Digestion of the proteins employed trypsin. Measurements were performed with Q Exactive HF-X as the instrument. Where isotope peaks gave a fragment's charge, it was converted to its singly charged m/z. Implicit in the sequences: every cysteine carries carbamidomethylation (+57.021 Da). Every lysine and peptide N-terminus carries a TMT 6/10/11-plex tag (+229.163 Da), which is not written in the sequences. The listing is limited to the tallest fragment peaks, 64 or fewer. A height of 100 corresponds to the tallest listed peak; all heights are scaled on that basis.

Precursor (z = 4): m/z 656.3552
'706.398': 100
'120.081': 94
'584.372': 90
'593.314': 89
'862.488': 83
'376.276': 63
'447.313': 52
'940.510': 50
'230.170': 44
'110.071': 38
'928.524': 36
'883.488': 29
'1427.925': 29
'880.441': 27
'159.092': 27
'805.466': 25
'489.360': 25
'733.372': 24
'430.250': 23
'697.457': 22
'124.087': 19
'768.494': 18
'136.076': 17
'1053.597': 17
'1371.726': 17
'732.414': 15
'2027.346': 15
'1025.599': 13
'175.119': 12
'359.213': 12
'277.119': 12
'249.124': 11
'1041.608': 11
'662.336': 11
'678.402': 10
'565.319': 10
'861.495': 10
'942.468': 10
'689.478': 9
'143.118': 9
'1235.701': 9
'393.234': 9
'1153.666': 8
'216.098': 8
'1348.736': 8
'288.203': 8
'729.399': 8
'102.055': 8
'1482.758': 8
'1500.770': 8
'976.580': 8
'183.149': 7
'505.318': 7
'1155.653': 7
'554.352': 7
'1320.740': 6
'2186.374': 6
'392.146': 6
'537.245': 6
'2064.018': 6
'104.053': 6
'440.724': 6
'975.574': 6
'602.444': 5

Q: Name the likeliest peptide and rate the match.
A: EAYLVGLFEDTNLCAIHAK
Posterior probability: 99%

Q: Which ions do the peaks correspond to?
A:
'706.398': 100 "b4"
'120.081': 94 "immonium F"
'584.372': 90 "y3"
'593.314': 89 "b3"
'862.488': 83 "b6"
'376.276': 63 "y1"
'447.313': 52 "y2"
'940.510': 50 "?"
'230.170': 44 "whole tag"
'110.071': 38 "immonium H"
'928.524': 36 "y6"
'883.488': 29 "?"
'1427.925': 29 "?"
'880.441': 27 "?"
'159.092': 27 "?"
'805.466': 25 "b5"
'489.360': 25 "?"
'733.372': 24 "?"
'430.250': 23 "b2"
'697.457': 22 "y4"
'124.087': 19 "?"
'768.494': 18 "y5"
'136.076': 17 "immonium Y"
'1053.597': 17 "?"
'1371.726': 17 "y10"
'732.414': 15 "?"
'2027.346': 15 "?"
'1025.599': 13 "?"
'175.119': 12 "?"
'359.213': 12 "b1"
'277.119': 12 "internal FE"
'249.124': 11 "internal FE-CO"
'1041.608': 11 "y7"
'662.336': 11 "?"
'678.402': 10 "a4"
'565.319': 10 "a3"
'861.495': 10 "?"
'942.468': 10 "?"
'689.478': 9 "?"
'143.118': 9 "?"
'1235.701': 9 "?"
'393.234': 9 "?"
'1153.666': 8 "?"
'216.098': 8 "internal TN"
'1348.736': 8 "?"
'288.203': 8 "?"
'729.399': 8 "?"
'102.055': 8 "immonium E"
'1482.758': 8 "y11-H2O"
'1500.770': 8 "y11"
'976.580': 8 "?"
'183.149': 7 "?"
'505.318': 7 "?"
'1155.653': 7 "y8"
'554.352': 7 "?"
'1320.740': 6 "?"
'2186.374': 6 "?"
'392.146': 6 "internal FED"
'537.245': 6 "?"
'2064.018': 6 "?"
'104.053': 6 "?"
'440.724': 6 "?"
'975.574': 6 "b7"
'602.444': 5 "?"

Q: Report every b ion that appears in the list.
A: b1, b2, b3, b4, b5, b6 and b7.

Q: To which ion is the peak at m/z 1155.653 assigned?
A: You are looking at y8 at m/z 1155.653, which corresponds to the last 8 residues (NLCAIHAK), charge 1+.

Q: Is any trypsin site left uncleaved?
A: No missed sites.